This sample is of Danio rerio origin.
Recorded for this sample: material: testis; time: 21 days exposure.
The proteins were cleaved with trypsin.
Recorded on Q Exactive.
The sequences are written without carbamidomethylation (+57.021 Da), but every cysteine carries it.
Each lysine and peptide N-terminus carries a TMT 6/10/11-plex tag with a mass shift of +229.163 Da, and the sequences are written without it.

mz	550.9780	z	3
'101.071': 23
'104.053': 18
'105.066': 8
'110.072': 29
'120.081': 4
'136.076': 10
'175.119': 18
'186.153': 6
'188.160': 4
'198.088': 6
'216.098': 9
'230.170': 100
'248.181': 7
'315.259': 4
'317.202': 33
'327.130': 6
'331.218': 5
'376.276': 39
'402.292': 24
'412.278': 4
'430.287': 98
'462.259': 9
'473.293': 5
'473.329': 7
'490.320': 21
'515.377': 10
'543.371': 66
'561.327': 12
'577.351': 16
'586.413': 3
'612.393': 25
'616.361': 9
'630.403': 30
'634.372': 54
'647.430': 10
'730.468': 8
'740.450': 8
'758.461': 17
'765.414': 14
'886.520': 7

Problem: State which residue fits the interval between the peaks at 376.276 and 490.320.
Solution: The residue mass of asparagine (N) is 114.043, which matches the gap of 114.044.

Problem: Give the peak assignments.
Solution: y_1 at 376.276, y_2 at 490.320, y_3 at 577.351, y_4 at 634.372, y_5 at 765.414, b_1 at 317.202, b_2 at 430.287, b_3 at 543.371, b_4 at 630.403, b_5 at 758.461, b_6 at 886.520, y_2-NH3 at 473.293, y_4-H2O at 616.361, b_2-H2O at 412.278, b_4-H2O at 612.393, b_5-H2O at 740.450, a_2 at 402.292, a_3 at 515.377, a_5 at 730.468, SQ-H2O internal at 198.088, SQ internal at 216.098, Imm-Q at 101.071, Imm-M at 104.053, intact tag at 230.170

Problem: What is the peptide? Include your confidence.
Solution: SIISQQMGSNK (confidence 99%)

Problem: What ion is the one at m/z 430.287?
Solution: For m/z 430.287, the assignment is b_2: the first 2 residues (SI), charge 1+.

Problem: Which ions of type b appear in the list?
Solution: b1, b2, b3, b4, b5 and b6.

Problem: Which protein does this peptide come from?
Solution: Calponin 1, basic, smooth muscle, a isoform X1 (cnn1a, A0AC58JCE3), residues 225 to 235.

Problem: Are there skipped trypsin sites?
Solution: Zero missed sites.